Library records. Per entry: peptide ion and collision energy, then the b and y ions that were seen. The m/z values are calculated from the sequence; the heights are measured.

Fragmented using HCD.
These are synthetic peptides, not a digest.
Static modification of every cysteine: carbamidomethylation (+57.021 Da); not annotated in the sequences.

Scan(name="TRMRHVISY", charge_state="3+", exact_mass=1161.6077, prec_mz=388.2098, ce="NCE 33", ms2=[(182.0812, 84, "y1"), (258.1561, 3, "b2"), (269.1132, 33, "y2"), (273.1525, 14, "b4^2"), (341.6819, 100, "b5^2"), (389.1966, 1, "b3"), (391.2161, 91, "b6^2"), (447.7582, 29, "b7^2"), (481.2657, 1, "y4"), (491.2742, 14, "b8^2"), (545.2977, 26, "b4"), (682.3566, 5, "b5"), (781.4250, 5, "b6")])

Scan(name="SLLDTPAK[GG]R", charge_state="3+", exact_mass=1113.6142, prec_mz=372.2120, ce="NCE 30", ms2=[(175.1190, 21, "y1"), (201.1234, 45, "b2"), (293.1770, 57, "y4^2"), (314.2074, 2, "b3"), (343.7008, 13, "y5^2"), (417.2568, 13, "y2"), (429.2344, 4, "b4"), (488.2939, 29, "y3"), (585.3467, 100, "y4"), (686.3944, 29, "y5"), (801.4213, 23, "y6")])

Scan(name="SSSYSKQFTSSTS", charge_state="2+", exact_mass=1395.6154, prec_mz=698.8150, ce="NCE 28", ms2=[(106.0499, 8, "y1"), (175.0713, 38, "b2"), (207.0975, 100, "y2"), (262.1034, 14, "b3"), (294.1296, 21, "y3"), (381.1616, 13, "y4"), (425.1667, 8, "b4"), (482.2093, 20, "y5"), (486.7353, 2, "y9^2"), (508.7378, 27, "b9^2"), (512.1987, 10, "b5"), (552.2538, 11, "b10^2"), (568.2669, 3, "y10^2"), (595.7698, 3, "b11^2"), (611.7830, 3, "y11^2"), (629.2777, 9, "y6"), (640.2937, 8, "b6"), (646.2937, 4, "b12^2"), (655.2990, 1, "y12^2"), (757.3363, 4, "y7"), (768.3522, 22, "b7"), (885.4312, 14, "y8"), (915.4207, 33, "b8"), (972.4633, 32, "y9"), (1016.4683, 36, "b9"), (1103.5004, 25, "b10"), (1135.5266, 12, "y10"), (1190.5323, 17, "b11"), (1222.5586, 10, "y11")])

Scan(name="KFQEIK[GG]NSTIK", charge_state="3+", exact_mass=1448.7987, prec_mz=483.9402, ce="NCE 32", ms2=[(147.1128, 75, "y1"), (260.1969, 23, "y2"), (276.1707, 11, "b2"), (361.2445, 21, "y3"), (402.7323, 10, "y6^2"), (404.2292, 20, "b3"), (448.2766, 39, "y4"), (533.2719, 41, "b4"), (545.2880, 14, "b8^2"), (562.3195, 100, "y5"), (646.3559, 50, "b5"), (804.4574, 34, "y6"), (1046.5841, 7, "y8")])

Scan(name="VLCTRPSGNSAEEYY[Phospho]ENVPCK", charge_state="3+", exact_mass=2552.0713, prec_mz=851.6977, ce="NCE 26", ms2=[(147.1128, 3, "y1"), (213.1598, 11, "b2"), (307.1435, 6, "y2"), (373.1904, 4, "b3"), (404.1962, 100, "y3"), (493.2478, 1, "b9^2"), (503.2646, 6, "y4"), (536.7639, 7, "b10^2"), (572.2824, 6, "b11^2"), (576.7252, 12, "y8^2"), (617.3076, 6, "y5"), (630.3392, 16, "b5"), (636.8037, 11, "b12^2"), (641.2465, 3, "y9^2"), (701.3250, 11, "b13^2"), (705.7678, 1, "y10^2"), (746.3502, 10, "y6"), (782.8566, 3, "b14^2"), (814.4240, 2, "b7"), (871.4454, 1, "b8"), (904.3715, 4, "b15^2"), (962.3770, 5, "y16^2"), (968.8928, 3, "b16^2"), (985.4884, 6, "b9"), (989.3798, 25, "y7"), (1025.9142, 7, "b17^2"), (1040.4275, 2, "y17^2"), (1072.5204, 5, "b10"), (1075.4485, 12, "b18^2"), (1090.9514, 6, "y18^2"), (1143.5575, 14, "b11"), (1152.4431, 19, "y8"), (1170.9667, 17, "y19^2"), (1227.5087, 2, "y20^2"), (1272.6001, 12, "b12"), (1281.4857, 5, "y9"), (1401.6427, 10, "b13"), (1410.5283, 6, "y10"), (1564.7061, 2, "b14")])

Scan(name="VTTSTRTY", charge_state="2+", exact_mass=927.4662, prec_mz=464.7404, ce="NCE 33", ms2=[(201.1234, 16, "b2"), (283.1288, 2, "y2"), (439.2299, 2, "y3"), (540.2776, 13, "y4"), (627.3097, 34, "y5"), (728.3574, 100, "y6"), (829.4050, 43, "y7")])

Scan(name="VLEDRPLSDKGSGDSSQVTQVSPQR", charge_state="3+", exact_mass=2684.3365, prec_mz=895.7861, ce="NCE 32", ms2=[(175.1190, 30, "y1"), (213.1598, 17, "b2"), (400.2303, 27, "y3"), (408.2221, 10, "y7^2"), (487.2623, 60, "y4"), (586.3307, 30, "y5"), (605.8250, 7, "b11^2"), (613.3304, 20, "b5"), (714.3893, 27, "y6"), (735.3652, 30, "b14^2"), (778.8812, 10, "b15^2"), (815.4370, 100, "y7"), (822.3972, 13, "b16^2"), (823.4672, 10, "b7"), (830.9161, 20, "y16^2"), (886.4265, 23, "b17^2"), (914.5054, 47, "y8"), (935.9607, 10, "b18^2"), (1025.5262, 33, "b9"), (1042.5640, 30, "y9"), (1129.5961, 17, "y10"), (1210.6426, 7, "b11"), (1216.6281, 30, "y11"), (1237.0994, 10, "y23^2"), (1388.6764, 7, "y13")])

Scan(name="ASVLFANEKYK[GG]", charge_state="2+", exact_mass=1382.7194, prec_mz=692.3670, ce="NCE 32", ms2=[(159.0764, 10, "b2"), (258.1448, 57, "b3"), (261.1557, 51, "y1"), (371.2289, 25, "b4"), (398.2034, 1, "y5^2"), (424.2191, 38, "y2"), (433.7220, 1, "y6^2"), (507.2562, 7, "y7^2"), (518.2973, 4, "b5"), (552.3140, 38, "y3"), (563.7982, 3, "y8^2"), (589.3344, 1, "b6"), (681.3566, 21, "y4"), (703.3774, 3, "b7"), (795.3995, 46, "y5"), (832.4199, 3, "b8"), (866.4366, 100, "y6"), (1013.5051, 97, "y7"), (1123.5782, 15, "b10"), (1126.5891, 30, "y8"), (1225.6576, 2, "y9")])

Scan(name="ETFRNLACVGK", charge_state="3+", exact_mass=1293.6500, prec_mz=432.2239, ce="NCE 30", ms2=[(147.1128, 21, "y1"), (204.1343, 100, "y2"), (267.6389, 3, "y5^2"), (303.2027, 38, "y3"), (459.2529, 11, "y8^2"), (463.2333, 80, "y4"), (532.7871, 33, "y9^2"), (534.2704, 75, "y5"), (583.3110, 11, "y10^2"), (647.3545, 5, "y6"), (648.3100, 7, "b5"), (761.3940, 5, "b6")])

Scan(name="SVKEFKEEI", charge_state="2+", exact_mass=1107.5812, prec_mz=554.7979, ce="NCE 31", ms2=[(132.1019, 25, "y1"), (187.1077, 35, "b2"), (261.1445, 6, "y2"), (315.2027, 5, "b3"), (390.1871, 5, "y3"), (424.7292, 7, "b7^2"), (444.2453, 27, "b4"), (461.7477, 100, "y7^2"), (489.2505, 25, "b8^2"), (511.2819, 10, "y8^2"), (518.2820, 26, "y4"), (591.3137, 12, "b5"), (665.3505, 35, "y5"), (719.4086, 6, "b6"), (794.3931, 48, "y6"), (848.4512, 11, "b7"), (922.4880, 89, "y7"), (977.4938, 12, "b8")])

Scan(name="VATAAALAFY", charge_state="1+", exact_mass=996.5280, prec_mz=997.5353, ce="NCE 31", ms2=[(171.1128, 4, "b2"), (182.0812, 4, "y1"), (272.1605, 12, "b3"), (329.1496, 25, "y2"), (343.1976, 15, "b4"), (414.2347, 40, "b5"), (485.2718, 100, "b6"), (598.3559, 59, "b7"), (669.3930, 24, "b8"), (816.4614, 5, "b9")])